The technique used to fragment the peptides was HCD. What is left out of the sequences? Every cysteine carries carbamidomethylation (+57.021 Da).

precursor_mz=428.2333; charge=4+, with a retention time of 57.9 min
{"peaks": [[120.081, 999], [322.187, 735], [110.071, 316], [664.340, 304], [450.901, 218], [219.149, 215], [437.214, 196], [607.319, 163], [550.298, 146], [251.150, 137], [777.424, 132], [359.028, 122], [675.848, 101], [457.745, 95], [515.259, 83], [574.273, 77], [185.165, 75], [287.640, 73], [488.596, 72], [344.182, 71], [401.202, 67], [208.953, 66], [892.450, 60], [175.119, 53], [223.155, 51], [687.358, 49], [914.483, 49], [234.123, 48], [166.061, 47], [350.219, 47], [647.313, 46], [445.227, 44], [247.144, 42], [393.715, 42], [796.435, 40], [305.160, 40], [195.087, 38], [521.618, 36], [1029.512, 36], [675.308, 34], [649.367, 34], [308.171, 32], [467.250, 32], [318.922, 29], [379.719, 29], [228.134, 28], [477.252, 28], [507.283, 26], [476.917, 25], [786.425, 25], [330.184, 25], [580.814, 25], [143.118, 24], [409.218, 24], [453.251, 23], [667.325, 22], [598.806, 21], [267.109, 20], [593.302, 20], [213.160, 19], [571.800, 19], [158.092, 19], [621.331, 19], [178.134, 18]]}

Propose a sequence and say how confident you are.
{"FVLHGLEHLNLDFR": "firm, 99%"}

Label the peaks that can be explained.
110.071 imm H | 120.081 imm F | 158.092 y1-NH3 | 175.119 y1 | 185.165 internal-VL-CO | 195.087 internal-HG | 213.160 internal-VL | 219.149 a2 | 223.155 internal-LH-CO | 228.134 internal-LN | 247.144 b2 | 251.150 internal-LH | 267.109 internal-EH | 305.160 y2-NH3 | 308.171 internal-LHG | 322.187 y2 | 350.219 internal-VLH | 437.214 y3 | 450.901 y11(3+) | 457.745 y7(2+) | 467.250 b8(2+) | 488.596 y12(3+) | 521.618 y13(3+) | 550.298 y4 | 580.814 b10(2+) | 598.806 y10-NH3(2+) | 607.319 y10(2+) | 647.313 y5-NH3 | 664.340 y5 | 675.848 y11(2+) | 777.424 y6 | 796.435 b7 | 914.483 y7

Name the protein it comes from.
NLR family member X1 (NLRX1, Q86UT6), residues 239 to 252.

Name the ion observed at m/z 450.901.
The ion observed at m/z 450.901 is y11(3+). It represents the last 11 residues (HGLEHLNLDFR), charge 3+.